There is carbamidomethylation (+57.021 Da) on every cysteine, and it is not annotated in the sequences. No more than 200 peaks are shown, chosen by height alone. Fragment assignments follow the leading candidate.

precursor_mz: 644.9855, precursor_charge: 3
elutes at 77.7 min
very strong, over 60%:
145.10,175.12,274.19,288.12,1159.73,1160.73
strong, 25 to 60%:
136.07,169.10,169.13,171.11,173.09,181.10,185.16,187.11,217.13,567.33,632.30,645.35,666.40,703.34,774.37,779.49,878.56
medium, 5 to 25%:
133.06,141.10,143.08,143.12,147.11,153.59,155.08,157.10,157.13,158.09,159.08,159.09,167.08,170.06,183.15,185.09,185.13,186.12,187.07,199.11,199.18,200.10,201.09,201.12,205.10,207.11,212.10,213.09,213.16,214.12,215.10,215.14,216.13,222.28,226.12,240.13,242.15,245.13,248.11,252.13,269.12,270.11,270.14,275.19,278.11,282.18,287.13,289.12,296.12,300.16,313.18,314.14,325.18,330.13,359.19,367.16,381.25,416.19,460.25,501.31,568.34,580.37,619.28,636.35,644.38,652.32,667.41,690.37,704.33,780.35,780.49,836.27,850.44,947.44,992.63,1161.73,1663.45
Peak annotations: y1-NH3 at 158.09 | y1 at 175.12 | a2 at 217.13 | b2 at 245.13 | y2 at 274.19 | y2 13C at 275.19 | y4 at 460.25 | y6 at 632.30 | y7 at 703.34 | y8 at 774.37 | b9 at 947.44
Top candidate: LMGIESQGMVLAAGDADVR [90%]
Molecular formula: C80H137N23O28S2 | Source protein: Methionine--tRNA ligase (metG, A0A0K2GGT8) | Position in protein: 628-646 | Taxon: Nitrospira moscoviensis | Neutral mass: 1931.935 Da | Order not shown by the fragments: L1-M2, G3-M9, V10-L11, G14-D15, A16-D17
Looks chimeric with: TADVDPTAPALVIVGHVVR, 3+, precursor 644.03. Ions: b2 at 173.09 | b3 at 288.12 | y5 at 567.33 | y6 at 666.40 | y7 at 779.49 | y8 at 878.56 | y11 at 1159.73

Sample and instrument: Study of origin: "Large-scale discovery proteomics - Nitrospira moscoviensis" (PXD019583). The sample comes from Nitrospira moscoviensis. Recorded for this sample: run type: fraction series; strain: M-1; genome: NZ_CP011801.1; material: cells; medium: NOB mineral salts medium with nitrite; setting: membrane bioreactor, steady state; extract: soluble protein fraction, high pH reversed-phase fractionated; fraction: high pH fraction 6. Proteolysis was carried out with trypsin. Mass spectrometer: Q Exactive.